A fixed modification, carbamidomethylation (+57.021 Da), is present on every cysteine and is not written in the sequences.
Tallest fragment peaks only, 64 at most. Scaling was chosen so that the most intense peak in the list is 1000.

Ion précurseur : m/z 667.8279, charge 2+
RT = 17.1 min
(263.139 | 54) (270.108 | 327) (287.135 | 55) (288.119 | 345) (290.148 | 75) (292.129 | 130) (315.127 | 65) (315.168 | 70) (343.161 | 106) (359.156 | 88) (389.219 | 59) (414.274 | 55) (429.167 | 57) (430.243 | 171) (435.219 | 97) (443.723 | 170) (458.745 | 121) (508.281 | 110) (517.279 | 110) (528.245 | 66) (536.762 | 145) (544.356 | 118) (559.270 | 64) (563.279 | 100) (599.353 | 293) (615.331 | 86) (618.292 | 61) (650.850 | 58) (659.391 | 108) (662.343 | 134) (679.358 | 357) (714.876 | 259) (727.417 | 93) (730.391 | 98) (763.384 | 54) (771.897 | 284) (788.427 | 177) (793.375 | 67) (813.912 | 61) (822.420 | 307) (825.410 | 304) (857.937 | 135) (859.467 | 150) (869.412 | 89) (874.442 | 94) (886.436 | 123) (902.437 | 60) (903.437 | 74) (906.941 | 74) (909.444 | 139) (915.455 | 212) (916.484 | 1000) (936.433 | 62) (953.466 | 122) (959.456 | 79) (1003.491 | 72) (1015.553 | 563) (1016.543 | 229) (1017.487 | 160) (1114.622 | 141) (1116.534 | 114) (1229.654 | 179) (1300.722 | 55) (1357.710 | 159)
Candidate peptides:
1. FAYQYVQGGSSK (highly likely)
Mods: none
Chemical formula: C61H87N15O19
Error: +8.2 ppm
Bonds covered: 6 of 11
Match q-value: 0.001
Source protein: AAA+ ATPase domain-containing protein (MXAN_4873, Q1D2U3)
Species: Myxococcus xanthus
Neutral mass: 1333.641 Da
Cleavage: one end was not made by the enzyme
Order taken from the database: F1-A2, G8-K12
Peak assignments: 435.22 -> y5+; 563.28 -> y6+; 662.34 -> y7+; 825.41 -> y8+; 953.47 -> y9+; 1116.53 -> y10+; 936.43 -> y9-NH3+

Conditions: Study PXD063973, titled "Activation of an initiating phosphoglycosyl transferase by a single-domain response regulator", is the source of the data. Sample origin: Myxococcus xanthus DK 1622. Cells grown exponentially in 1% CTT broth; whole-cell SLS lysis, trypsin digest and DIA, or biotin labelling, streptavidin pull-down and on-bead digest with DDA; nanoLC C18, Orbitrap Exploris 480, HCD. Experimental condition: strain: DK1622 background; material: cells. Proteins were cut into peptides with trypsin. The instrument in this experiment was Orbitrap Exploris 480; ions were fragmented by HCD.